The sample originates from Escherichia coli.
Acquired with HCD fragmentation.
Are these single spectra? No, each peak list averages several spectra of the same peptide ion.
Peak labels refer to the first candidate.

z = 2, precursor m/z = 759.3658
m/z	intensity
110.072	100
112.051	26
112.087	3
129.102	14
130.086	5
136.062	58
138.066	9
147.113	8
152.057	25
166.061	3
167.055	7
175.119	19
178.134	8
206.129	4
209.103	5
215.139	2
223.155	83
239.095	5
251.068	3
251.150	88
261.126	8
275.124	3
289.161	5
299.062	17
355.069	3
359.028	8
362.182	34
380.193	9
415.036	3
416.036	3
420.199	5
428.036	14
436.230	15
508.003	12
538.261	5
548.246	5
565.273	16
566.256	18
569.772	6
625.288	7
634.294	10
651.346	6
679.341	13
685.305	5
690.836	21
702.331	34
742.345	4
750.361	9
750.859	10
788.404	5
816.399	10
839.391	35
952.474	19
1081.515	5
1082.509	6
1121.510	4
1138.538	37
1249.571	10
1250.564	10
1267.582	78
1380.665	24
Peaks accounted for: 175.119 = y1 +R; 289.161 = y2 +N; 436.230 = y3 +F; 565.273 = y4 +E; 702.331 = y5 +H; 839.391 = y6 +H; 420.199 = y6^2+; 952.474 = y7 +I; 1081.515 = y8 +E; 1138.538 = y9 +G; 569.772 = y9^2+; 1267.582 = y10 +E; 634.294 = y10^2+; 1380.665 = y11 +L; 690.836 = y11^2+; 251.150 = b2 +HL; 380.193 = b3 +E; 566.256 = b5 +GE; 679.341 = b6 +I; 816.399 = b7 +H; 1082.509 = b9 +HE; 685.305 = y5-NH3; 1121.510 = y9-NH3; 1249.571 = y10-H2O; 1250.564 = y10-NH3; 625.288 = y10-H2O^2+; 362.182 = b3-H2O; 548.246 = b5-H2O; 223.155 = a2; 538.261 = a5; 651.346 = a6; 788.404 = a7; 750.361 = prec-H2O^2+; 750.859 = prec-NH3^2+; 275.124 = int HH; 110.072 = immonium H; 112.087 = immonium R-NH3
Hits:
* HLEGEIHHEFNR | 99%
Intensity explained: 75%; Source protein: Xaa-Pro aminopeptidase (pepP, P15034); Position in protein: 211-222; Order not fixed by the main ion series: none